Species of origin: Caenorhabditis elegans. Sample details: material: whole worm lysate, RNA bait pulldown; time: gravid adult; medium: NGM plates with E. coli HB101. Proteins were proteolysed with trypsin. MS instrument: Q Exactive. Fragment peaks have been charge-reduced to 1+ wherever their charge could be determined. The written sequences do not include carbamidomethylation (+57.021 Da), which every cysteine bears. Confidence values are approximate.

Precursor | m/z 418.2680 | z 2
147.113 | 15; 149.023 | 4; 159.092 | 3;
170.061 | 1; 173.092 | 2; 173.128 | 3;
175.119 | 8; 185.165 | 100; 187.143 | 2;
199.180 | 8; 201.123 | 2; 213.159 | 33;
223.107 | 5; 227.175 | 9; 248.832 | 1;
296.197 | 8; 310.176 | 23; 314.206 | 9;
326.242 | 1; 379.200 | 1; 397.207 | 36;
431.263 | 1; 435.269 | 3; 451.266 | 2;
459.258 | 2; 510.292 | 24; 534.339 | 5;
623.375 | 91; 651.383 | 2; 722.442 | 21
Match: LVLLSYK (prob. 0.99)
Modified residues: none
Chemical formula: C41H70N8O10
Theoretical neutral mass: 834.5215 Da
Precursor error: -0.1 ppm
Backbone bonds with an ion: 6 of 6
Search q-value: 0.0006
Observed mass: 834.521 Da
Fragment matches:
147.11  y1
310.18  y2
397.21  y3
510.29  y4
623.38  y5
722.44  y6
213.16  b2
326.24  b3
379.20  y3-H2O
185.17  a2
173.13  int. LS-CO
199.18  int. LL-CO
201.12  int. LS
227.18  int. LL
296.20  int. LLS-H2O
314.21  int. LLS